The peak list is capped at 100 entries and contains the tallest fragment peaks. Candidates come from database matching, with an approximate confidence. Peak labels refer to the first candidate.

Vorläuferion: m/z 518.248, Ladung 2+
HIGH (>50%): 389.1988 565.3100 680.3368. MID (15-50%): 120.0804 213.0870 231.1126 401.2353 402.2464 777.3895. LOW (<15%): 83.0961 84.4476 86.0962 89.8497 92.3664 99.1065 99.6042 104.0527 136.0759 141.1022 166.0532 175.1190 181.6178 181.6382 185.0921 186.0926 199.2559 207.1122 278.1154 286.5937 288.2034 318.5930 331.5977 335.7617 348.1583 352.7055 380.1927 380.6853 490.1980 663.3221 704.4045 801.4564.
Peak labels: 175.12 y1 +R | 288.20 y2 +I | 402.25 y3 +N | 565.31 y4 +Y | 680.34 y5 +D | 777.39 y6 +P | 389.20 y6++ | 380.19 y6-H2O++ | 380.69 y6-NH3++ | 231.11 a2 | 185.09 int PD-CO | 213.09 int PD | 278.12 int YN | 86.10 immonium L/I | 120.08 immonium F | 136.08 immonium Y
Proposed sequence: [-17.0265]-QFPDYNIR (high, 99%)
Chemical formula: C48H66N12O14
Theoretical neutral mass: 1034.4821 Da
Share of listed intensity explained: 78%
Backbone bonds with an ion: 6 of 7
From protein: (thale cress) hypothetical protein (At5g61220, A0A384KR66)
Species: Arabidopsis thaliana
Precursor neutral mass: 1034.481 Da
Residues whose order the peaks leave open: Q1-F2

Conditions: Sample: Arabidopsis thaliana. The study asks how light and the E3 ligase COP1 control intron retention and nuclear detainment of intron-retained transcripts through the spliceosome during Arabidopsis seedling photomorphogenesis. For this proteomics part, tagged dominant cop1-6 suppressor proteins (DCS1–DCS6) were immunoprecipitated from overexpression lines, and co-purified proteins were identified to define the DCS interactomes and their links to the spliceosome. Proteolysis was carried out with trypsin. The instrument was Orbitrap Fusion, and the fragmentation method was HCD.